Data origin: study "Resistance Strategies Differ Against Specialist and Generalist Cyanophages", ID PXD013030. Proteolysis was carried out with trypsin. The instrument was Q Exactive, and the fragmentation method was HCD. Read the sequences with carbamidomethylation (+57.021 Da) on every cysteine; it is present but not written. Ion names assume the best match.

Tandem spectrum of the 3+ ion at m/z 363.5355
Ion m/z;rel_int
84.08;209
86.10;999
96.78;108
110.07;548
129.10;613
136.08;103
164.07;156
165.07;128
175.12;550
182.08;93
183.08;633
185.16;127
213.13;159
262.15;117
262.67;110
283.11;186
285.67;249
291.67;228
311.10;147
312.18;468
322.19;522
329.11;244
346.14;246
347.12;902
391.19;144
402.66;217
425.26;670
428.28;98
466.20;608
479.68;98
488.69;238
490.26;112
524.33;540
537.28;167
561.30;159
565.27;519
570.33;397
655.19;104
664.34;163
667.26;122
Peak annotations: 175.12 -> y1; 312.18 -> y2; 425.26 -> y3; 213.13 -> y3²⁺; 524.33 -> y4; 262.67 -> y4²⁺; 466.20 -> b5; 565.27 -> b6; 664.34 -> b7; 537.28 -> a6; 86.10 -> Imm-L/I; 110.07 -> Imm-H
Suggested sequence: HGVDGVVIHR (99%)
Chemical formula: C47H77N17O13; Monoisotopic mass: 1087.5887 Da; Observed mass: 1087.585 Da; Residues whose order the peaks leave open: H1-G5